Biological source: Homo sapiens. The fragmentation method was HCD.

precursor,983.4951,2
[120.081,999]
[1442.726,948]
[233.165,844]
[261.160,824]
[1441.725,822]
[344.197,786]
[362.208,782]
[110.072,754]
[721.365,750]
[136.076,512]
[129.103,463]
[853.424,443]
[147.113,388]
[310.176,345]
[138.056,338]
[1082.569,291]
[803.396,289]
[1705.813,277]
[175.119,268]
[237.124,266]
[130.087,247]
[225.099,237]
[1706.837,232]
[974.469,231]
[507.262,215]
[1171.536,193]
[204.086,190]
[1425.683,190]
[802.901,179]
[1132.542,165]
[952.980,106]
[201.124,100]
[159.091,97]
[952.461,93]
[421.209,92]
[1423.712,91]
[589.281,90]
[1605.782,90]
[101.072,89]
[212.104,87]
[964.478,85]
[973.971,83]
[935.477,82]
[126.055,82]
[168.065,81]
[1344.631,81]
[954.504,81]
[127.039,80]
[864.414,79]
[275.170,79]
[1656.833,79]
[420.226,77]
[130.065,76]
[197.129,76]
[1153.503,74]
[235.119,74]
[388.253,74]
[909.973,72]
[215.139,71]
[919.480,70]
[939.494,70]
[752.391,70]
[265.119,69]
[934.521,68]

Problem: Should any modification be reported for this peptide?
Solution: None to report.

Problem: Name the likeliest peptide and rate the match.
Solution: FITYPFDQNRFVQYK 99%

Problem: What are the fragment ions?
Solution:
| m/z | ion |
|---|---|
| 101.07 | imm(Q) |
| 120.08 | imm(F) |
| 129.10 | y1-H2O |
| 130.09 | y1-NH3 |
| 136.08 | imm(Y) |
| 147.11 | y1 |
| 197.13 | internal IT-H2O |
| 215.14 | internal IT |
| 233.17 | a2 |
| 237.12 | internal TY-CO |
| 261.16 | b2 |
| 265.12 | internal TY |
| 310.18 | y2 |
| 344.20 | b3-H2O |
| 362.21 | b3 |
| 420.23 | y3-H2O |
| 421.21 | y3-NH3 |
| 507.26 | b4-H2O |
| 721.37 | y11 2+ |
| 802.90 | y12 2+ |
| 803.40 | y12 2+ 13C |
| 853.42 | y13 2+ |
| 909.97 | y14 2+ |
| 954.50 | y7 |
| 1082.57 | y8 |
| 1423.71 | y11-H2O |
| 1441.73 | y11 |
| 1442.73 | y11 13C |
| 1656.83 | b13 |
| 1705.81 | y13 |

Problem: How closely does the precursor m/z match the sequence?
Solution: The m/z should be 983.4965 in theory, so the error is -1.4 ppm.

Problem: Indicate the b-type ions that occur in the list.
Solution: b2, b3 and b13.

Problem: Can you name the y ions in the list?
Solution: y1, y2, y7, y8, y11, y12, y13 and y14.